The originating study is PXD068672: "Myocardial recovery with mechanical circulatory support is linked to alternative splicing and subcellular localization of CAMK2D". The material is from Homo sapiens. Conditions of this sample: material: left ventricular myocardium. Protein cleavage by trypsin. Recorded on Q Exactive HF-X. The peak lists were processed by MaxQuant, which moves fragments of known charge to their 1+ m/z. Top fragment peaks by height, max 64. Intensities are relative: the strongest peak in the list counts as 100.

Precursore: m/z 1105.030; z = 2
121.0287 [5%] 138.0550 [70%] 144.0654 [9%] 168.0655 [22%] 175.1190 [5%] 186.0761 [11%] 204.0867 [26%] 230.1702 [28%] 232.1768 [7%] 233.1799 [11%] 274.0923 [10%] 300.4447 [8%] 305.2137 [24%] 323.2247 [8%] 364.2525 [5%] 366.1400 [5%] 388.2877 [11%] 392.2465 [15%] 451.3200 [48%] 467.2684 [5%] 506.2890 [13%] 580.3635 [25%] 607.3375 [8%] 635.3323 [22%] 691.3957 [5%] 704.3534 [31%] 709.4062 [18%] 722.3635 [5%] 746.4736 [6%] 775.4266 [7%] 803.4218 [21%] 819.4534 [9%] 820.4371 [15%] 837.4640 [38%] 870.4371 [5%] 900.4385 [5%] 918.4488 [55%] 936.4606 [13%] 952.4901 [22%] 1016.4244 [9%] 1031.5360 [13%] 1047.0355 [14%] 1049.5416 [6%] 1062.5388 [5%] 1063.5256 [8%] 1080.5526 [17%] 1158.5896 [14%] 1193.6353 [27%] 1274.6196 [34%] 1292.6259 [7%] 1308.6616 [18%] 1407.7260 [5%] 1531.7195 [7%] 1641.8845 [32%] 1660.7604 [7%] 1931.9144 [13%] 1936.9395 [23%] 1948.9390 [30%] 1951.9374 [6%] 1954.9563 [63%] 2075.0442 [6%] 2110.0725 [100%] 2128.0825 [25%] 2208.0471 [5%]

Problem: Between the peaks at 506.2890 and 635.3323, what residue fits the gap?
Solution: Between the peaks lies a gap of 129.0433, matching glutamate (E), for which the residue mass is 129.0426.

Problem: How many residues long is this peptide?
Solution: 13 residues.

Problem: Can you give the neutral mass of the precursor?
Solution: 2208.045 Da, from (m/z − 1.00728) × 2.

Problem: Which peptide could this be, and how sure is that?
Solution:
* (tmtpro)-SNES(ph)VDIQDQEEK(tmtpro): confident

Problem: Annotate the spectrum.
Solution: tag ion at 305.2137, a1 at 364.2525, b1 at 392.2465, y1 at 451.3200, b2 at 506.2890, y2 at 580.3635, a3 at 607.3375, b3 at 635.3323, y3-H2O at 691.3957, b4-H3PO4 at 704.3534, y3 at 709.4062, b5-H3PO4 at 803.4218, y4-H2O at 819.4534, y4-NH3 at 820.4371, y4 at 837.4640, b6-H3PO4 at 918.4488, y5 at 952.4901, b6 at 1016.4244, b7-H3PO4 at 1031.5360, y6-H2O at 1062.5388, y6-NH3 at 1063.5256, y6 at 1080.5526, y7 at 1193.6353, b9-H3PO4 at 1274.6196, y8 at 1308.6616, y9 at 1407.7260, b11-H3PO4 at 1531.7195, b12-H3PO4 at 1660.7604

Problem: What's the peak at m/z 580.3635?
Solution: m/z 580.3635: y2, the last 2 residues (EK), charge 1+.

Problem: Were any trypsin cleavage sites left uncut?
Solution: None present.

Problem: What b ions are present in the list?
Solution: b1, b2, b3 and b6.